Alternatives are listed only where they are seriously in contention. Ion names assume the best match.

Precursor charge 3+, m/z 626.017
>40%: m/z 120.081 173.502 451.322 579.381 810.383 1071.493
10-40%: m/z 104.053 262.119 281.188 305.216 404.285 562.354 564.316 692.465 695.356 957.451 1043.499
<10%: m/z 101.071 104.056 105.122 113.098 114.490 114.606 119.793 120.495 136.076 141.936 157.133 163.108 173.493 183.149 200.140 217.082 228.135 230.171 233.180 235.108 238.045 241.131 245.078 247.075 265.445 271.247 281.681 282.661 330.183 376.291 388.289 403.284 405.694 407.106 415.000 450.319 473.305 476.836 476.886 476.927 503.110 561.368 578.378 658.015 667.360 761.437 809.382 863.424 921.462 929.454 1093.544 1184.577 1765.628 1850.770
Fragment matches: y1 at 451.32, y2 at 579.38, y3 at 692.47, b1 at 404.29, b2 at 564.32, b3 at 695.36, b4 at 810.38, b5 at 957.45, b6 at 1071.49, b7 at 1184.58, y2-H2O at 561.37, y2-NH3 at 562.35, y2-NH3(2+) at 281.68, a1 at 376.29, a3 at 667.36, a5 at 929.45, a6 at 1043.50, internal NI-CO at 200.14, internal NI at 228.14, internal MD at 247.08, internal FN at 262.12, internal C[+57.0215]MD at 407.11, imm(Q) at 101.07, imm(M) at 104.05, imm(F) at 120.08, cleaved tag at 305.22
Peptide call: [+304.2071]-VC[+57.0215]MDFNIIQK[+304.2071] (very high, 99%)
Chemical formula: C71[13C]14H140N16[15N]4O22S2
Monoisotopic mass: 1875.0244 Da
Cleavages seen: 9 of 9
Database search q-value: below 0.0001
Precursor neutral mass: 1875.029 Da
Stretches of unproven order: none

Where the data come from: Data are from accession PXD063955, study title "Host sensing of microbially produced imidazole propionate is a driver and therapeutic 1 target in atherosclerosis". The sample was prepared from Mus musculus. For digestion, trypsin was used. These are HCD spectra acquired on Orbitrap Fusion.